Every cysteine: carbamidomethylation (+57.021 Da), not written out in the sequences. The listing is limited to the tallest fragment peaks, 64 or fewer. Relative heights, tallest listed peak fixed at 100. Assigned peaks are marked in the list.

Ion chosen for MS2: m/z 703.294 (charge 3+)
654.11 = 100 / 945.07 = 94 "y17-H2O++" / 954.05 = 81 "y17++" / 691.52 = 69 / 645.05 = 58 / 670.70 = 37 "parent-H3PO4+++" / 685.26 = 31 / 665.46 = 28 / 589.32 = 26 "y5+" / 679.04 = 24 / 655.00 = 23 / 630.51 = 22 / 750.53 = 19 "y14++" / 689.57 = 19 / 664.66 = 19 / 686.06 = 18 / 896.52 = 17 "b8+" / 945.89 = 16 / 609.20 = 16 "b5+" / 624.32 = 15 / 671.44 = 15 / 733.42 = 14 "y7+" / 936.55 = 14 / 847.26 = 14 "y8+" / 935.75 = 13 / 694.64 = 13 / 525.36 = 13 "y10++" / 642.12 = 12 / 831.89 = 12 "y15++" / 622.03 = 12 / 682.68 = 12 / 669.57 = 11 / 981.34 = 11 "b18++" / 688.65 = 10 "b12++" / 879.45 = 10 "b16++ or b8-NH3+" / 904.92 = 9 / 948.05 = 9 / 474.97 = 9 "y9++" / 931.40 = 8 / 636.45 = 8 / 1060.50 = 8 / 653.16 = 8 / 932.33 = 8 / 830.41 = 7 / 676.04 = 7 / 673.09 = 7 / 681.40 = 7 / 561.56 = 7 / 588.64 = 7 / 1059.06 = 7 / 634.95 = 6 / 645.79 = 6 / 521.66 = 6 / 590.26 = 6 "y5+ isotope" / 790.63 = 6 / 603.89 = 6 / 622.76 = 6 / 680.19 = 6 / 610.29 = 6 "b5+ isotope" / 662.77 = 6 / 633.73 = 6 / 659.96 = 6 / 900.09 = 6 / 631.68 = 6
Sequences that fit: {"SNPFYSEAYTTNGSGT(+79.97)GFK": "about even, 50%", "SNPFYSEAYTTNGS(+79.97)GTGFK": "about even, 45%"}
Observed mass: 2106.860 Da

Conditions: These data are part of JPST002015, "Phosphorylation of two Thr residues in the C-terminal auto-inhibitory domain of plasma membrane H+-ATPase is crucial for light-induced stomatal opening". Species of origin: Arabidopsis thaliana. Experimental condition: material: guard cell protoplasts; extract: phosphopeptides (HAMMOC enrichment). Enzymatic digestion was performed using trypsin. Acquired on LTQ Orbitrap. Fragments were measured at unit resolution, so match them within 0.5 m/z.